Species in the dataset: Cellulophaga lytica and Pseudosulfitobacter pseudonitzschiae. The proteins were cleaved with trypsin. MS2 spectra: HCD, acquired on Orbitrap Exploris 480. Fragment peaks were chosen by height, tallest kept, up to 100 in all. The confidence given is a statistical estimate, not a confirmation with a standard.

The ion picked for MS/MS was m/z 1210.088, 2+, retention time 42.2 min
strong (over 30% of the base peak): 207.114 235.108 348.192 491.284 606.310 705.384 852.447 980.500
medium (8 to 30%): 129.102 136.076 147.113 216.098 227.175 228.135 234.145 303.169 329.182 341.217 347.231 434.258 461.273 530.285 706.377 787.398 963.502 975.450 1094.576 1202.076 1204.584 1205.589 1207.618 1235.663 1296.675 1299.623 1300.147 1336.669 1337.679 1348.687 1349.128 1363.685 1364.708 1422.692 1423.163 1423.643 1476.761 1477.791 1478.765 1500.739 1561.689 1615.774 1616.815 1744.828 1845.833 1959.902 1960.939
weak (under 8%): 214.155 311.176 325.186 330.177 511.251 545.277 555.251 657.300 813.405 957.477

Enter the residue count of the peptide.
The peptide has 21 residues.

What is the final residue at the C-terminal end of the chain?
Lysine, symbol K.

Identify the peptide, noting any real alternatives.
#1 SFILNTEDYENLQFVDGSISK [very high]

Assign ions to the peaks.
{"129.10": "y1-H2O", "136.08": "imm(Y)", "147.11": "y1", "207.11": "a2", "216.10": "NT internal", "227.18": "IL internal", "228.14": "LN internal", "234.15": "y2", "235.11": "b2", "329.18": "LNT internal", "330.18": "b3-H2O", "341.22": "ILN internal", "347.23": "y3", "348.19": "b3", "434.26": "y4", "461.27": "b4", "491.28": "y5", "606.31": "y6", "705.38": "y7", "787.40": "b7-H2O", "852.45": "y8", "980.50": "y9", "1207.62": "y11", "1336.67": "y12", "1337.68": "y12 13C"}